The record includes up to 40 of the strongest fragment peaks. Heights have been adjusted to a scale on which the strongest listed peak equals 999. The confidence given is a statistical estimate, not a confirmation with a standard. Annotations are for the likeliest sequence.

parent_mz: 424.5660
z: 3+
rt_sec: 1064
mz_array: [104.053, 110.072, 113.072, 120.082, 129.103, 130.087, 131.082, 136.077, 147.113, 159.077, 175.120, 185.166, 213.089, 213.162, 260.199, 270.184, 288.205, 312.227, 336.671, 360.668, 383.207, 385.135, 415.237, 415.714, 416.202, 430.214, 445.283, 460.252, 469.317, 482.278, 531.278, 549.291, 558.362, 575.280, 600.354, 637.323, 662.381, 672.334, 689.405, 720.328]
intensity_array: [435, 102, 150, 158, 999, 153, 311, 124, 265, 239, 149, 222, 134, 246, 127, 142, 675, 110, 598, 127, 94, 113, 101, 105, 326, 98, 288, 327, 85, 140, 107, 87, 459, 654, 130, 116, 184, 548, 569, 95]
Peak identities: 104.053 (Imm-M) | 175.120 (y1) | 270.184 (int. LGV) | 288.205 (y2) | 336.671 (y6^2) | 385.135 (int. PDGD) | 460.252 (y4) | 549.291 (b11^2) | 575.280 (y5) | 600.354 (b6) | 672.334 (y6)
Possible sequences:
1. MKLGVAPDGDLR (prob. 90%)
Mods: none
Elemental formula: C54H94N16O17S
Error: +4.6 ppm
Bonds covered: 5 of 11
Source protein: Urocanate hydratase (hutU, A0A8S0W209)
Taxon: Acididesulfobacillus acetoxydans

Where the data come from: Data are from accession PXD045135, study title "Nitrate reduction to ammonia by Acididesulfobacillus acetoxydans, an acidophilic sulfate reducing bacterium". Species: Acididesulfobacillus acetoxydans. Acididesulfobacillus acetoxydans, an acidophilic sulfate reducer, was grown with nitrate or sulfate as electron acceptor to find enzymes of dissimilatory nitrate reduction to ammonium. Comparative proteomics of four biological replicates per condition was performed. Conditions of this sample: strain: DSM 29876; material: cells; medium: anoxic basal medium with glycerol and yeast extract; time: mid-exponential phase; treatment: nitrate as electron acceptor (20 mM nitrate). Digestion of the proteins employed trypsin. Spectra from Orbitrap Exploris 480, fragmentation method HCD.